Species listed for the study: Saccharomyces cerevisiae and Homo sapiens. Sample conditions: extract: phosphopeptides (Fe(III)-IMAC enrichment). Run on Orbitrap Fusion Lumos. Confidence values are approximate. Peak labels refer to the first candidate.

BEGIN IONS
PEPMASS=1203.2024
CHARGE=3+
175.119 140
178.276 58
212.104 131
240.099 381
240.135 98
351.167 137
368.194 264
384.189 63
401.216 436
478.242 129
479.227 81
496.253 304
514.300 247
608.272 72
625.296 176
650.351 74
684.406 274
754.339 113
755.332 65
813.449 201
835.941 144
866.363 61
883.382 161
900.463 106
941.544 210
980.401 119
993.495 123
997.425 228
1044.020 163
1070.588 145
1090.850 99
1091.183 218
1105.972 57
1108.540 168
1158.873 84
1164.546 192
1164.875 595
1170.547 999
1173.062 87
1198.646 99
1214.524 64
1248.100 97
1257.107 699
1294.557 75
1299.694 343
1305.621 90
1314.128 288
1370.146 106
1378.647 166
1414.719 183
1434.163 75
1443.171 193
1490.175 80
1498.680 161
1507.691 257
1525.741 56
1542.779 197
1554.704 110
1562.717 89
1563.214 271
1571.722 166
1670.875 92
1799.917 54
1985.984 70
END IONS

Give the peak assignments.
m/z 175.12: y1
m/z 401.22: y3
m/z 514.30: y4
m/z 684.41: y6
m/z 813.45: y7
m/z 941.54: y8
m/z 1070.59: y9
m/z 1198.65: y10
m/z 1299.69: y11
m/z 650.35: y11++
m/z 1414.72: y12
m/z 1542.78: y13
m/z 1670.88: y14
m/z 835.94: y14++
m/z 1799.92: y15
m/z 900.46: y15++
m/z 1985.98: y17
m/z 993.50: y17++
m/z 1044.02: y18++
m/z 1108.54: y19++
m/z 1173.06: y20++
m/z 1257.11: y22++
m/z 1314.13: y23++
m/z 1378.65: y24++
m/z 1443.17: y25++
m/z 1507.69: y26++
m/z 1571.72: y27++
m/z 1090.85: y28+++
m/z 384.19: y3-NH3
m/z 1525.74: y13-NH3
m/z 1164.55: y20-NH3++
m/z 1248.10: y22-H2O++
m/z 1305.62: y23-NH3++
m/z 1370.15: y24-NH3++
m/z 1434.16: y25-H2O++
m/z 1562.72: y27-H2O++
m/z 1563.21: y27-NH3++
m/z 240.10: b2-H3PO4
m/z 368.19: b3-H3PO4
m/z 496.25: b4-H3PO4
m/z 625.30: b5-H3PO4
m/z 754.34: b6-H3PO4
m/z 883.38: b7-H3PO4
m/z 997.43: b8-H3PO4
m/z 1294.56: b11-H3PO4
m/z 1105.97: b19-H3PO4++
m/z 1498.68: b26-H3PO4++
m/z 1170.55: precursor-H3PO4+++
m/z 212.10: int(NP)
m/z 755.33: b6-H3PO4 isotope
m/z 1091.18: y28+++ isotope

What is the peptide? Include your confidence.
[Acetyl]-S[Phospho]QKQEEENPAEETGEEKQDTQEKEGILPER
Certainty: confident, 99%